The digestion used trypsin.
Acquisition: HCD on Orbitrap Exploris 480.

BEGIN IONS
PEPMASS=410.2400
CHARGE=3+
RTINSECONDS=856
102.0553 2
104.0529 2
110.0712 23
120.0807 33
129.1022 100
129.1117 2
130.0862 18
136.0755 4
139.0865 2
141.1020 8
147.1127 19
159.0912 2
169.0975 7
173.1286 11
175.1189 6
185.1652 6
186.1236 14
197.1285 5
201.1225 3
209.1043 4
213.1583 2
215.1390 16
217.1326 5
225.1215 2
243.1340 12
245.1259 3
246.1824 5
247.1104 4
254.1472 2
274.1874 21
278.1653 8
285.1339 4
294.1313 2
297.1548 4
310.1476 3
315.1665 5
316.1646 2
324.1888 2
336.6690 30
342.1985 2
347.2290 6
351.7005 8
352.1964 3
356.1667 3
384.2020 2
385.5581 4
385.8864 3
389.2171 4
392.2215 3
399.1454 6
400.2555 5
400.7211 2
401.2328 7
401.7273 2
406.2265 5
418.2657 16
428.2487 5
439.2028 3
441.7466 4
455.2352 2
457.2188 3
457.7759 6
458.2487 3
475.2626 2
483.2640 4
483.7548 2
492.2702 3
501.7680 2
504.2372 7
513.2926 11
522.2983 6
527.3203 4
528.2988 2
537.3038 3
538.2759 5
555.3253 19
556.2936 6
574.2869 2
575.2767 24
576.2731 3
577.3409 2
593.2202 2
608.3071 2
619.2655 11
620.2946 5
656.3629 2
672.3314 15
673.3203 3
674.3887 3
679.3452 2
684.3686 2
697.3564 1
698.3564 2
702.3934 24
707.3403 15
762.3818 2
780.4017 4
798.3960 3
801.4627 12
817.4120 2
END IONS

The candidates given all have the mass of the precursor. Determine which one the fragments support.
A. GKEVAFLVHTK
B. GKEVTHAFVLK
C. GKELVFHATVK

Option C: GKELVFHATVK. Matched b and y ions stand at 5 for A, 5 for B and 20 for C.

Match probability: 99%
Assignments: {"imm E": 102.0553, "imm H": 110.0712, "imm F": 120.0807, "y(1)-H2O": 129.1022, "y(1)-NH3": 130.0862, "y(1)": 147.1127, "b(2)-NH3": 169.0975, "internal LV-CO": 185.1652, "b(2)": 186.1236, "y(4)-NH3++": 201.1225, "internal HA": 209.1043, "internal LV": 213.1583, "internal EL-CO": 215.1390, "internal EL-H2O": 225.1215, "internal EL": 243.1340, "y(2)": 246.1824, "y(5)++": 278.1653, "internal FH": 285.1339, "b(3)-H2O": 297.1548, "b(3)": 315.1665, "y(3)": 347.2290, "y(6)++": 351.7005, "internal VFH": 384.2020, "y(4)-H2O": 400.2555, "y(7)++": 401.2328, "b(7)++": 406.2265, "y(4)": 418.2657, "b(4)": 428.2487, "b(8)++": 441.7466, "internal FHAT": 457.2188, "y(8)++": 457.7759, "b(9)-H2O++": 483.2640, "b(9)-NH3++": 483.7548, "b(9)++": 492.2702, "y(9)-H2O++": 513.2926, "y(9)++": 522.2983, "b(5)": 527.3203, "y(5)": 555.3253, "y(10)-H2O++": 577.3409, "b(6)": 674.3887, "y(6)": 702.3934, "y(7)": 801.4627}
Looks chimeric with: FPADDVR (2+, m/z 410.20): y(1) 175.1189, y(2) 274.1874, b(3) 316.1646, y(3) 389.2171, y(5) 575.2767, y(6) 672.3314